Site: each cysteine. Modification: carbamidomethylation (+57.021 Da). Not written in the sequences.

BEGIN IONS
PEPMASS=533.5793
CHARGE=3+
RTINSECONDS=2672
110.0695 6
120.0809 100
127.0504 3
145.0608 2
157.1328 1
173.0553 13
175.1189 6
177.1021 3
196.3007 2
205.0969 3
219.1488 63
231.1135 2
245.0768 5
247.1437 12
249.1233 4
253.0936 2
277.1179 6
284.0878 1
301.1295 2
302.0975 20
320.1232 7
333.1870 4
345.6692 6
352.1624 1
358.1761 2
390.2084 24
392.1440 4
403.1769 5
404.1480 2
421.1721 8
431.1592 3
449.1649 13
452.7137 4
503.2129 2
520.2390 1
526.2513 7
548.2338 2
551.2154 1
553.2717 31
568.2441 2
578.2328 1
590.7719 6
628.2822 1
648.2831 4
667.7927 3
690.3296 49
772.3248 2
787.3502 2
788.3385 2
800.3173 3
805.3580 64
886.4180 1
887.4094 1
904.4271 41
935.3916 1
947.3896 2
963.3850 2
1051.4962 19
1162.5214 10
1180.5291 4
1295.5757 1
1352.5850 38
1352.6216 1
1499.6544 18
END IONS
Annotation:
* 110.07 = immonium H
* 120.08 = immonium F
* 145.06 = internal GD-CO
* 173.06 = internal GD
* 175.12 = y1
* 177.10 = internal FG-CO
* 205.10 = internal FG
* 219.15 = a2
* 245.08 = internal DE
* 247.14 = b2
* 249.12 = internal EF-CO
* 253.09 = internal DH
* 277.12 = internal EF
* 284.09 = internal GDE-H2O
* 301.13 = internal HY
* 302.10 = internal GDE
* 320.12 = internal FGD
* 333.19 = y3
* 345.67 = y6++
* 352.16 = internal VDH
* 390.21 = y4
* 392.14 = internal DEF
* 449.16 = internal FGDE
* 452.71 = y8++
* 520.24 = a5
* 526.25 = y9++
* 548.23 = b5
* 553.27 = y5
* 590.77 = y10++
* 648.28 = y11++
* 667.79 = y12-H2O++
* 690.33 = y6
* 787.35 = y7-H2O
* 788.34 = y7-NH3
* 805.36 = y7
* 886.42 = y8-H2O
* 904.43 = y8
* 1051.50 = y9
* 1162.52 = y10-H2O
* 1180.53 = y10
* 1352.59 = y12
* 1499.65 = y13
Interpretation: VFGDEFVDHYGGTR
Confidence: 99%
Alternatives: none in contention
Formula: C72H99N19O23
Calculated mass: 1597.7161 Da
Cleavages seen: 12 of 13
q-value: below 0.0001
From protein: Glutamine synthetase (SMACR_05987, A0A8S8ZW67)
Measured neutral mass: 1597.716 Da
Peptide ends: one end was not made by the enzyme
Residues the ladder does not order: G12-T13

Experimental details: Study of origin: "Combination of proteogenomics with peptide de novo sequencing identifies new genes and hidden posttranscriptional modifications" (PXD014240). Sample origin: Sordaria macrospora. Sample details: strain: R19027 (wild type); genotype: wild type; genome: PRJNA391581; material: mycelium; time: 7 days; medium: BMM liquid medium; method: trypsin digestion, pH 8. Protein digestion was performed with trypsin.